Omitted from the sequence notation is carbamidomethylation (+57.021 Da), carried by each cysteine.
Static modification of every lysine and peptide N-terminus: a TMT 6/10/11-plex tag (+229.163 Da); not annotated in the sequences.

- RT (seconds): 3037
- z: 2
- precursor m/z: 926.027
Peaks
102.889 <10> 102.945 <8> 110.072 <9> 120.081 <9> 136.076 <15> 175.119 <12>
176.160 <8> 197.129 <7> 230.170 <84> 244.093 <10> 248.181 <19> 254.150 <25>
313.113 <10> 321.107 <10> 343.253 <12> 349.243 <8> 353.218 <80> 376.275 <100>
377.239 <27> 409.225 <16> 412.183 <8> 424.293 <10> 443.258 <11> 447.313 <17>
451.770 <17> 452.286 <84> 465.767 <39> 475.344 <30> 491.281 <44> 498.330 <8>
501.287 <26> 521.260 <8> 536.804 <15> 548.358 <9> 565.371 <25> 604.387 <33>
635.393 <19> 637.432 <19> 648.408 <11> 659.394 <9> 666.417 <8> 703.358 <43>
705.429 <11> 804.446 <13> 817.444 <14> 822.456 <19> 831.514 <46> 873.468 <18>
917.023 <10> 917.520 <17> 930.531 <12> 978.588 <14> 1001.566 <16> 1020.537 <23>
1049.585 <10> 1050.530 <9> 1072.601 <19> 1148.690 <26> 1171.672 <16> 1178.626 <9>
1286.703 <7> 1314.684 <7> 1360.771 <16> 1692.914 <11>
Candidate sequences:
1. FNPDGLFPVSTAK	0.99
Modified residues: only the fixed ones | Theoretical neutral mass: 1850.0344 Da | Bond coverage: 9 of 12 | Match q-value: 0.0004 | Taxon: Oceanidesulfovibrio marinus | Precursor neutral mass: 1850.039 Da | Peptide ends: one end was not made by the enzyme | Residues whose order the peaks leave open: P3-D4, G5-L6, P8-V9
What each peak is: y1 (376.275), tag ion (230.170), y6 (831.514), b2 (491.281), b4 (703.358), b1 (377.239), y9 (1148.690), b7 (1020.537), y4 (635.393), b6 (873.468), y2 (447.313), parent-NH3++ (917.520), y11 (1360.771), y7 (978.588), parent-H2O++ (917.023), immonium F (120.081), y3 (548.358), a1 (349.243)

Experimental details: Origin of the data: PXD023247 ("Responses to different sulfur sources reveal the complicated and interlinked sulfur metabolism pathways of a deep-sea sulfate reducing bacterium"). Source species: Oceanidesulfovibrio marinus. Conditions of this sample: run type: fraction series; strain: CS1; material: cells. Proteins were digested with trypsin. Instrument used: Q Exactive Plus. Fragmentation used: HCD.